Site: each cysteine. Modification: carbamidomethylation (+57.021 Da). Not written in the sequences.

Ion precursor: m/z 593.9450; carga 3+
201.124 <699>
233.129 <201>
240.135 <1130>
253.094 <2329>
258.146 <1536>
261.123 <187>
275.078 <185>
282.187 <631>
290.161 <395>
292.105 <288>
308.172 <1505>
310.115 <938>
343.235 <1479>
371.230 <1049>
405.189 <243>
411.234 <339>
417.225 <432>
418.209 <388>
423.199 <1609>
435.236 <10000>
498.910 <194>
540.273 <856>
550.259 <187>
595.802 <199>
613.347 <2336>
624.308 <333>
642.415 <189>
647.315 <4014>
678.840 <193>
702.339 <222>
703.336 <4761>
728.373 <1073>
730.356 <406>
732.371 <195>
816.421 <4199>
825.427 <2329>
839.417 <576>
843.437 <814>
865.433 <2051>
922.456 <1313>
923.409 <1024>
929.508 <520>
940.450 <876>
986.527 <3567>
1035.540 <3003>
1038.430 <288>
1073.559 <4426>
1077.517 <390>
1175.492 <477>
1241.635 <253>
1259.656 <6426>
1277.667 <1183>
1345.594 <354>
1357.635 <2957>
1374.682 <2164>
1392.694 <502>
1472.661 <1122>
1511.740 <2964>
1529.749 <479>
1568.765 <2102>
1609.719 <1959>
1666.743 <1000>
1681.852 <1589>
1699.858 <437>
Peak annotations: {"435.236": "y3 +PYR", "550.259": "y4 +D", "647.315": "y5 +P", "1357.635": "y10", "1472.661": "y11 +D", "1609.719": "y12 +H", "1666.743": "y13 +G", "308.172": "b3 +LGH", "423.199": "b4 +D", "839.417": "b7 +PYR", "1345.594": "b11", "417.225": "y3-H2O", "418.209": "y3-NH3", "730.356": "y6-H3PO4", "843.437": "y7-H3PO4", "923.409": "y7-H2O", "1259.656": "y10-H3PO4", "1374.682": "y11-H3PO4", "1511.740": "y12-H3PO4", "1568.765": "y13-H3PO4", "290.161": "b3-H2O", "405.189": "b4-H2O", "1035.540": "b9-H3PO4", "624.308": "b11-H3PO4++", "233.129": "int(PY-CO)", "253.094": "int(HD)", "261.123": "int(PY)", "310.115": "int(GHD)"}
ID: LGHDPYRLT[Phospho]PDPYR (secure)
Chemical formula: C77H115N22O25P
Calculated mass: 1778.8141 Da
Share of listed intensity explained: 54%
Bonds covered: 8 of 13
From protein: Protein SON (SON, P18583)

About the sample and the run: Derived from Homo sapiens. Protease used: trypsin. Instrument used: Q Exactive HF-X. Fragments with a clear isotope pattern were recalculated as singly charged ions.